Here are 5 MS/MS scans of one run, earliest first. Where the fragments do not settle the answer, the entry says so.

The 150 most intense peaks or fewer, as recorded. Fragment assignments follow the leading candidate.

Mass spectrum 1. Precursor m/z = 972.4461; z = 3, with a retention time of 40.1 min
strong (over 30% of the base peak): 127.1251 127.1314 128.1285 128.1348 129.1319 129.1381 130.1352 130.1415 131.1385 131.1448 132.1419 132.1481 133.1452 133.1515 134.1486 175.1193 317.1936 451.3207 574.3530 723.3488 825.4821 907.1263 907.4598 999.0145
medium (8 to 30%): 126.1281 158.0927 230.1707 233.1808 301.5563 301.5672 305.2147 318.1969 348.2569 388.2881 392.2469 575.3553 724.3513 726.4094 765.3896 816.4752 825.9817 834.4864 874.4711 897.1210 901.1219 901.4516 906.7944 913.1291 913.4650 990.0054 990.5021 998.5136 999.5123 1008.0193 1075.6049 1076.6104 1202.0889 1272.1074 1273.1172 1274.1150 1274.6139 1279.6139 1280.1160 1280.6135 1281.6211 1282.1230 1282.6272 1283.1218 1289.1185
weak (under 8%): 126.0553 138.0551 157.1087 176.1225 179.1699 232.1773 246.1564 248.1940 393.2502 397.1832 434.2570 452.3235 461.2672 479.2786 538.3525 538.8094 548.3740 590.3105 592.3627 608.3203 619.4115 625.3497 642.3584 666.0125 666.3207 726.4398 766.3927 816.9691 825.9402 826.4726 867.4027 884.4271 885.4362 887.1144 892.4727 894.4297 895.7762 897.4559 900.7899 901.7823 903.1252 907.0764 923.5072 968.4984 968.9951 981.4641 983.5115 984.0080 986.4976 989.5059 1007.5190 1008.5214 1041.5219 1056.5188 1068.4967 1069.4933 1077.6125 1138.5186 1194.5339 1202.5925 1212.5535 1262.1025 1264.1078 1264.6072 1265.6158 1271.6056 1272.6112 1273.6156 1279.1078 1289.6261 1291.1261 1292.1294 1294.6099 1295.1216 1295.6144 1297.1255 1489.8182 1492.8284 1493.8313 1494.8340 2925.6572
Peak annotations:
ion	m/z
y1 +R	175.12
y2 +A	246.16
y3 +A	317.19
y6 +FSD	666.32
y7 +V	765.39
y8 +E	894.43
y9 +S	981.46
y10 +S	1068.50
b1 +(tmtpro)-S	392.25
b2 +S	479.28
b3 +E	608.32
b4 +D	723.35
b6 +SG	867.40
y1-H2O	157.11
y1-NH3	158.09
y12-H3PO4	1194.53
b2-H2O	461.27
b3-H2O	590.31
tag ion	305.21
reporter ion	126.13
reporter ion	127.13
reporter ion	127.13
reporter ion	128.13
reporter ion	128.13
reporter ion	129.13
reporter ion	129.14
reporter ion	130.14
reporter ion	130.14
reporter ion	131.14
reporter ion	131.14
reporter ion	132.14
reporter ion	132.15
reporter ion	133.15
reporter ion	133.15
reporter ion	134.15
y1 13C	176.12
y3 13C	318.20
b1 13C	393.25
b4 13C	724.35
y7 13C	766.39
y10 13C	1069.49
ID: (tmtpro)-SSEDSGS(ph)RK(tmtpro)GS(ph)SSEVFSDAAR via the M+1 peak - uncertain or (tmtpro)-SSEDS(ph)GS(ph)RK(tmtpro)GSSSEVFSDAAR via the M+1 peak - outside chance or (tmtpro)-SSEDS(ph)GSRK(tmtpro)GS(ph)SSEVFSDAAR via the M+1 peak - outside chance
Same sequence; the site is what is uncertain.

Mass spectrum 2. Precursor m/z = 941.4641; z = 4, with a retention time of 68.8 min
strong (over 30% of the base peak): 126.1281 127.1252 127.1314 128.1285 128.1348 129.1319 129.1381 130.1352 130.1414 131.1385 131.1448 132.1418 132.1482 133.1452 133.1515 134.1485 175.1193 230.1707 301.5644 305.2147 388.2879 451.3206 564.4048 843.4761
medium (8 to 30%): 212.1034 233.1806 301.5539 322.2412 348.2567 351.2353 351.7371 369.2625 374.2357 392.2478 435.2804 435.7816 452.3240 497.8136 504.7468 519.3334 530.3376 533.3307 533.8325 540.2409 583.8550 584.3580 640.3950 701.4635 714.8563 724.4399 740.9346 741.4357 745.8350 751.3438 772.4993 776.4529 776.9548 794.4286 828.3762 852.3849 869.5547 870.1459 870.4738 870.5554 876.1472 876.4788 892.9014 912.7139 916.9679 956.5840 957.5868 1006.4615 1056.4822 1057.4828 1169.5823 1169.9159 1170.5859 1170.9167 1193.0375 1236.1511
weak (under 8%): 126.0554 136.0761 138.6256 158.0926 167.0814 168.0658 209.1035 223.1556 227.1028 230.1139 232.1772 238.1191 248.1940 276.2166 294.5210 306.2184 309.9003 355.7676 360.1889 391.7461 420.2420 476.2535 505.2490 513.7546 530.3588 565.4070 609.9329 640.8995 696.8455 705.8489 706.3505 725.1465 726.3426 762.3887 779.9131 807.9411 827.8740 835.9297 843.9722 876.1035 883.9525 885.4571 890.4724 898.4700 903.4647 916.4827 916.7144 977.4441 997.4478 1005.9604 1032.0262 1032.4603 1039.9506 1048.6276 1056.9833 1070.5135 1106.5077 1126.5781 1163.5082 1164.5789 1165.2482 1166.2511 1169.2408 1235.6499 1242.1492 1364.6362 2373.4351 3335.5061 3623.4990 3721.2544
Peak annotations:
ion	m/z
y1 +R	175.12
y4 +SYD	540.24
y6 +VS	726.34
b1 2+ +(tmtpro)-K(tmtpro)	369.26
b4 2+ +AEG	497.81
b5 2+ +A	533.33
b6 2+ +T	583.86
b7 2+ +L	640.40
b9 2+ +SN	740.93
b10 2+ +A	776.45
y1-NH3	158.09
y8-H3PO4	852.38
y9-H3PO4 2+	504.75
y16-H3PO4 2+	827.87
y19-H3PO4 2+	977.44
y20-H3PO4 2+	1005.96
y21-H3PO4 2+	1056.48
b5-NH3	1048.63
immonium Y	136.08
tag ion	305.21
reporter ion	126.13
reporter ion	127.13
reporter ion	127.13
reporter ion	128.13
reporter ion	128.13
reporter ion	129.13
reporter ion	129.14
reporter ion	130.14
reporter ion	130.14
reporter ion	131.14
reporter ion	131.14
reporter ion	132.14
reporter ion	132.15
reporter ion	133.15
reporter ion	133.15
reporter ion	134.15
tag ion 13C	306.22
y9-H3PO4 2+ 13C	505.25
b5 2+ 13C	533.83
b6 2+ 13C	584.36
b7 2+ 13C	640.90
b9 2+ 13C	741.44
b10 2+ 13C	776.95
y16-H3PO4 2+ 13C	828.38
y20-H3PO4 2+ 13C	1006.46
y21-H3PO4 2+ 13C	1056.98
y21-H3PO4 2+ 13C2	1057.48
ID: (tmtpro)-K(tmtpro)AEGATLSNATGAVESTSQAGDRGS(ph)VSSYDR via the M+2 peak - probable or (tmtpro)-K(tmtpro)AEGATLSNATGAVESTSQAGDRGSVS(ph)SYDR via the M+2 peak - outside chance
Same sequence; the site is what is uncertain.

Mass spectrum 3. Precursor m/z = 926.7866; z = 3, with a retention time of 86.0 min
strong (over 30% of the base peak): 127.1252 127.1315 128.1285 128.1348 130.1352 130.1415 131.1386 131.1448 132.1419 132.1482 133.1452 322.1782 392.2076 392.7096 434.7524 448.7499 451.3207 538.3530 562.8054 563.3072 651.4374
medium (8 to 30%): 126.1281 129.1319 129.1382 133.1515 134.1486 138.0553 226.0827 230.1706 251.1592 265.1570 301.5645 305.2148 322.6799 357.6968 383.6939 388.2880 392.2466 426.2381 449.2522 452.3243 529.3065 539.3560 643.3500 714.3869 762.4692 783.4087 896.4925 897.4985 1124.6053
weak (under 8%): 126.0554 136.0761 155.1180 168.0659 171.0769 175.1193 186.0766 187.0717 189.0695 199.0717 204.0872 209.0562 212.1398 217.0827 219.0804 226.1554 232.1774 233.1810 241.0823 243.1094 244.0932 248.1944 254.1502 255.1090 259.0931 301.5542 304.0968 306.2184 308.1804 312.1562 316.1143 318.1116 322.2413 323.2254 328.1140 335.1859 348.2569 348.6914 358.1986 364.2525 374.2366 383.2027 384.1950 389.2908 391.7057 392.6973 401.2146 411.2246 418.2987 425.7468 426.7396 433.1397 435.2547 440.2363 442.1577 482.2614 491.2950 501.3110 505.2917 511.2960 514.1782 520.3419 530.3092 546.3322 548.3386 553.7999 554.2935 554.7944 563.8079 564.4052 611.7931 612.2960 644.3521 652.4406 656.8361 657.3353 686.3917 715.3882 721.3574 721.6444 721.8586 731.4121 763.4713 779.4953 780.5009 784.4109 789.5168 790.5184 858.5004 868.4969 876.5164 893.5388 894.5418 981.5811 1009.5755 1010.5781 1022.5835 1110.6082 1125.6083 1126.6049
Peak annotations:
ion	m/z
y1 +K(tmtpro)	451.32
y2 +S	538.35
y3 +L	651.44
y4 +Q	779.50
y5 +N	893.54
y6 +E	1022.58
b1 +(tmtpro)-S	392.25
b2 +H	529.31
b2 2+	265.16
b3 +N	643.35
b3 2+	322.18
b4 +A	714.39
b4 2+	357.70
b8 2+	611.79
y2-H2O	520.34
y4-NH3	762.47
y5-NH3	876.52
b2-H2O	511.30
b4-H2O 2+	348.69
b5-H3PO4	783.41
b5-H3PO4 2+	392.21
b6-H3PO4	896.49
b6-H3PO4 2+	448.75
b7-H3PO4	1009.58
b7-H3PO4 2+	505.29
b8-H3PO4	1124.61
b8-H3PO4 2+	562.81
b10-H3PO4 2+	656.84
b11-H3PO4 2+	721.36
a1	364.25
a2	501.31
a4	686.39
int GE	187.07
int MG	189.07
int ES-H2O	199.07
int ES	217.08
int EN-H2O	226.08
int EE-H2O	241.08
int NQ	243.11
int EN	244.09
int EE	259.09
int DMG	304.10
int GEE	316.11
int MGE	318.11
int DMGE	433.14
tag ion	305.21
reporter ion	126.13
reporter ion	127.13
reporter ion	127.13
reporter ion	128.13
reporter ion	128.13
reporter ion	129.13
reporter ion	129.14
reporter ion	130.14
reporter ion	130.14
reporter ion	131.14
reporter ion	131.14
reporter ion	132.14
reporter ion	132.15
reporter ion	133.15
reporter ion	133.15
reporter ion	134.15
tag ion 13C	306.22
b3 2+ 13C	322.68
b4 2+ 13C	358.20
b5-H3PO4 2+ 13C	392.71
b6-H3PO4 2+ 13C	449.25
y1 13C	452.32
b2 13C	530.31
y2 13C	539.36
b8-H3PO4 2+ 13C	563.31
b8-H3PO4 2+ 13C2	563.81
b8 2+ 13C	612.30
b3 13C	644.35
y3 13C	652.44
b10-H3PO4 2+ 13C	657.34
b4 13C	715.39
b11-H3PO4 2+ 13C	721.86
y4-NH3 13C	763.47
y4 13C	780.50
b5-H3PO4 13C	784.41
y5 13C	894.54
b6-H3PO4 13C	897.50
b7-H3PO4 13C	1010.58
b8-H3PO4 13C	1125.61
b8-H3PO4 13C2	1126.60
ID: (tmtpro)-SHNAS(ph)IIDMGEESENQLSK(tmtpro) via the M+1 peak - secure

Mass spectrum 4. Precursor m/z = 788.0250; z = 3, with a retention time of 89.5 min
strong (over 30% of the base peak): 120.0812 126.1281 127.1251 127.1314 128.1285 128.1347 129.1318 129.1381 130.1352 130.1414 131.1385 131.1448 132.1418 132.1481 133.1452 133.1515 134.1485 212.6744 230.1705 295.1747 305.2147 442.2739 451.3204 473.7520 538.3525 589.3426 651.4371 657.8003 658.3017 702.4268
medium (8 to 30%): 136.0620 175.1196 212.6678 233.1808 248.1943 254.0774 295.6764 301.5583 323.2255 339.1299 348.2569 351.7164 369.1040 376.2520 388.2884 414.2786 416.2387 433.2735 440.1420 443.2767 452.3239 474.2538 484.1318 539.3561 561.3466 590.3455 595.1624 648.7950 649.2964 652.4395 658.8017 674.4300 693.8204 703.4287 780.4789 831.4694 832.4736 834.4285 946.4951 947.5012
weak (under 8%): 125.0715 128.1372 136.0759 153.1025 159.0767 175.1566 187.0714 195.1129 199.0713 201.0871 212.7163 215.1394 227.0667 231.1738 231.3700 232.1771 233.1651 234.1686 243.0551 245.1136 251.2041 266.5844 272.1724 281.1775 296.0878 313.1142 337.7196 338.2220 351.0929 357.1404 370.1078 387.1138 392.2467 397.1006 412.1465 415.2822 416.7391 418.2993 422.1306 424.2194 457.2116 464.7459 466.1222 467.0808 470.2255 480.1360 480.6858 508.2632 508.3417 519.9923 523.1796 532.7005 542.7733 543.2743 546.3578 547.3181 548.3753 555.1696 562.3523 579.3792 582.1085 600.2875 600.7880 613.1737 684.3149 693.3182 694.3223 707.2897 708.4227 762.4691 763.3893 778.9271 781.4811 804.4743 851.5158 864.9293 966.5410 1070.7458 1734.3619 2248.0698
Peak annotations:
ion	m/z
y1 +K(tmtpro)	451.32
y2 +S	538.35
y3 +L	651.44
y4 +E	780.48
y5 +A	851.52
y6 +D	966.54
b1 +(tmtpro)-H	442.27
b2 +F	589.34
b2 2+	295.17
b3 +L	702.43
b3 2+	351.72
b4 +E	831.47
b4 2+	416.24
b5 +D	946.50
b5 2+	473.75
y4-H2O	762.47
b5-H2O 2+	464.75
b6-H3PO4 2+	508.26
a1	414.28
a2	561.35
a3	674.43
int DA-CO	159.08
int DA	187.07
int AE	201.09
immonium F	120.08
tag ion	305.21
reporter ion	126.13
reporter ion	127.13
reporter ion	127.13
reporter ion	128.13
reporter ion	128.13
reporter ion	128.14
reporter ion	129.13
reporter ion	129.14
reporter ion	130.14
reporter ion	130.14
reporter ion	131.14
reporter ion	131.14
reporter ion	132.14
reporter ion	132.15
reporter ion	133.15
reporter ion	133.15
reporter ion	134.15
b2 2+ 13C	295.68
a1 13C	415.28
b4 2+ 13C	416.74
b1 13C	443.28
y1 13C	452.32
b5 2+ 13C	474.25
y2 13C	539.36
a2 13C	562.35
b2 13C	590.35
y3 13C	652.44
b3 13C	703.43
y4 13C	781.48
b4 13C	832.47
b5 13C	947.50
ID: (tmtpro)-HFLEDS(ph)S(ph)DDAELSK(tmtpro) via the M+1 peak - secure

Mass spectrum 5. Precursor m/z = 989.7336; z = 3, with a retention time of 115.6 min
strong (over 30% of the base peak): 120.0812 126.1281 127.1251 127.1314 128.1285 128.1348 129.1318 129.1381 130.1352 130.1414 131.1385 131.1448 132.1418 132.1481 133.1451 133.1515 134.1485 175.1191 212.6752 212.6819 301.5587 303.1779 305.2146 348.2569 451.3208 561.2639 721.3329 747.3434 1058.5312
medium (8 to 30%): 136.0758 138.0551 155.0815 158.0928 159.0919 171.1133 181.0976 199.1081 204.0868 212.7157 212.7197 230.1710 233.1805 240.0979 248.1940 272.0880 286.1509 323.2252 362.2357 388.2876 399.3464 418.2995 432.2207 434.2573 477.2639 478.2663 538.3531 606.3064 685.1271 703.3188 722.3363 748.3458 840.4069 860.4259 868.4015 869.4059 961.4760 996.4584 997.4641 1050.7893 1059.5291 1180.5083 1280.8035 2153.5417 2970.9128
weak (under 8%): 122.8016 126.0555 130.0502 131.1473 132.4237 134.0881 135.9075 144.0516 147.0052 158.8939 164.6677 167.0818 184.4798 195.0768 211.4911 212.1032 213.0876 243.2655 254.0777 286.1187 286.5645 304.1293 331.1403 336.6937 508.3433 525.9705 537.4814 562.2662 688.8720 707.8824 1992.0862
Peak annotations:
ion	m/z
y1 +R	175.12
y2 +Q	303.18
y3 +E	432.22
y4 +E	561.26
y5 +W	747.34
y6 +L	860.43
y7 +T	961.48
y8 +P	1058.53
b1 +(tmtpro)-G	362.24
b2 +D	477.26
b3 +E	606.31
b4 +D	721.33
b5 +F	868.40
b6 +Q	996.46
y1-NH3	158.09
y2-NH3	286.15
b4-H2O	703.32
b8-H3PO4	1180.51
a5	840.41
int PT-CO	171.11
int PT-H2O	181.10
int PT	199.11
int NP	212.10
immonium F	120.08
immonium W	159.09
tag ion	305.21
reporter ion	126.13
reporter ion	127.13
reporter ion	127.13
reporter ion	128.13
reporter ion	128.13
reporter ion	129.13
reporter ion	129.14
reporter ion	130.14
reporter ion	130.14
reporter ion	131.14
reporter ion	131.14
reporter ion	131.15
reporter ion	132.14
reporter ion	132.15
reporter ion	133.15
reporter ion	133.15
reporter ion	134.15
b2 13C	478.27
y4 13C	562.27
b4 13C	722.34
y5 13C	748.35
b5 13C	869.41
b6 13C	997.46
y8 13C	1059.53
ID: (tmtpro)-GDEDFQS(ph)DSDS(ph)FNPTLWEEQR via the M+1 peak - uncertain or (tmtpro)-GDEDFQS(ph)DS(ph)DSFNPTLWEEQR via the M+1 peak - outside chance or (tmtpro)-GDEDFQSDS(ph)DS(ph)FNPTLWEEQR via the M+1 peak - outside chance
Same sequence; the site is what is uncertain.

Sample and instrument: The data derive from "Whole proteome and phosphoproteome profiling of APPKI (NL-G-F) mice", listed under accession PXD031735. The sample was prepared from Mus musculus. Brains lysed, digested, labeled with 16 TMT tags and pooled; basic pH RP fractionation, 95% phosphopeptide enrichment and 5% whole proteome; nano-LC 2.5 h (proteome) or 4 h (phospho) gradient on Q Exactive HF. Sample conditions: material: brain. enzyme=trypsin. The spectra come from Q Exactive HF, and fragmentation was by HCD.